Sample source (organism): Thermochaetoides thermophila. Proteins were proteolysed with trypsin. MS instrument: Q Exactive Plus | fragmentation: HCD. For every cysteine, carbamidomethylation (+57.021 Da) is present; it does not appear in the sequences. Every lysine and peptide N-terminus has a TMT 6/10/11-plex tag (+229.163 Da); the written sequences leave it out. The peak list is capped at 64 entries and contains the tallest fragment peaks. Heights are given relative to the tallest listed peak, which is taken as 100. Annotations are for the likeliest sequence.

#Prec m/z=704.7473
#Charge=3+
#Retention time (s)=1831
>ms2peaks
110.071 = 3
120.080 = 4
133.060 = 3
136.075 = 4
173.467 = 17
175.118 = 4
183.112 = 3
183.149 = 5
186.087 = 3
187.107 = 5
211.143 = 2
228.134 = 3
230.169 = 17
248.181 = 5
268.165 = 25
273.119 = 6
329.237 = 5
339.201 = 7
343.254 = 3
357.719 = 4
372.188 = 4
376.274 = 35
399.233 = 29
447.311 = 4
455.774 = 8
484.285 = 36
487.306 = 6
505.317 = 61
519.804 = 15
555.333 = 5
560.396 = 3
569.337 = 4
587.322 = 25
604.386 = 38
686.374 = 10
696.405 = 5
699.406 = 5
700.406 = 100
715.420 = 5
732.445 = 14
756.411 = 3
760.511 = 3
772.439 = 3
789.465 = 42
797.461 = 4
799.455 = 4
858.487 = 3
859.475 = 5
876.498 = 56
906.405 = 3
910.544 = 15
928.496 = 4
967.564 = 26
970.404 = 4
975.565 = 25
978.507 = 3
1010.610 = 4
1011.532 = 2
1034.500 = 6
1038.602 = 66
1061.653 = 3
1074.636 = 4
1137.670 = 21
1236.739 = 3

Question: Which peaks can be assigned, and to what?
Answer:
376.274,y1 +K
505.317,y2 +E
604.386,y3 +V
732.445,y4 +Q
789.465,y5 +G
876.498,y6 +S
975.565,y7 +V
1074.636,y8 +V
343.254,b1 +I
587.322,b3 +ED
700.406,b4 +I
797.461,b5 +P
910.544,b6 +I
967.564,b7 +G
1038.602,b8 +A
1137.670,b9 +V
1236.739,b10 +V
487.306,y2-H2O
715.420,y4-NH3
357.719,y4-H2O^2
772.439,y5-NH3
858.487,y6-H2O
859.475,y6-NH3
1010.610,a8
183.149,int(IP-CO)
186.087,int(GQ)
187.107,int(VS)
211.143,int(IP)
228.134,int(QV)
268.165,int(PIG)
273.119,int(SGQ)
339.201,int(PIGA)
372.188,int(VSGQ)
230.169,cleaved tag

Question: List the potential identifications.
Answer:
1. IEDIPIGAVVSGQVEK - 0.99

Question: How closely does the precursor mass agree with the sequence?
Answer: Computed m/z 704.7487, giving -2.0 ppm error.

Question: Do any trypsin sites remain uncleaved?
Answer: No.

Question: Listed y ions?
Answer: y1, y2, y3, y4, y5, y6, y7 and y8.

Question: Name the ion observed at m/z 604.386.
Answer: It is y3 at m/z 604.386: the last 3 residues (VEK), charge 1+.